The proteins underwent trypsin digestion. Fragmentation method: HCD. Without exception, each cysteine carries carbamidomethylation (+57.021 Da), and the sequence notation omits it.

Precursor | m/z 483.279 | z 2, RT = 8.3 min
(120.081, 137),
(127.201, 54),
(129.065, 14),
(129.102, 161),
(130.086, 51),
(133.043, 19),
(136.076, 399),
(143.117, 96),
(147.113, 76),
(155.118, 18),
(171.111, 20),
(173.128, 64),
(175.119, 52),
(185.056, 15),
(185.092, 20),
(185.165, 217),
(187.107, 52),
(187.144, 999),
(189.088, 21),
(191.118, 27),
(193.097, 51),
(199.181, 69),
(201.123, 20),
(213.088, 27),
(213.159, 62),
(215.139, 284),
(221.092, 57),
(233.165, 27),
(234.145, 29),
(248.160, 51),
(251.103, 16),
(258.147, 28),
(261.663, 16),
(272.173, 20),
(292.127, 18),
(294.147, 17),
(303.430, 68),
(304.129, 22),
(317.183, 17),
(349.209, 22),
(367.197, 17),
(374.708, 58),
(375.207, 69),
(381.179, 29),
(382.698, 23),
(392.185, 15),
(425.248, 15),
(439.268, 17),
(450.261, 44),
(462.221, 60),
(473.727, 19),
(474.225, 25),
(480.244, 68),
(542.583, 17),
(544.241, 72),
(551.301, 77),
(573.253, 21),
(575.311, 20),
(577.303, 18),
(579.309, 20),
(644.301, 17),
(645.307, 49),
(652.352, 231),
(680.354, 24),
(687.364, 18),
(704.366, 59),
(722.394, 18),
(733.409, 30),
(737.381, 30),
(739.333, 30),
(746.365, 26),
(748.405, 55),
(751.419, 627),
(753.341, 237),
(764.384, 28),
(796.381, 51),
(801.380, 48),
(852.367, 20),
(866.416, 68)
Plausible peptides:
#1 TIVTTTTTK | near certain
Chemical formula: C41H76N10O16 | Monoisotopic mass: 964.5441 Da | Matched intensity: 52% | Backbone bonds with an ion: 7 of 8
Ions assigned:
| m/z | ion |
|---|---|
| 129.102 | y1-H2O |
| 130.086 | y1-NH3 |
| 147.113 | y1 |
| 173.128 | int(VT-CO) |
| 185.165 | int(IV-CO) |
| 187.144 | a2 |
| 201.123 | int(VT) |
| 213.159 | int(IV) |
| 215.139 | b2 |
| 248.160 | y2 |
| 349.209 | y3 |
| 450.261 | y4 |
| 551.301 | y5 |
| 652.352 | y6 |
| 733.409 | y7-H2O |
| 751.419 | y7 |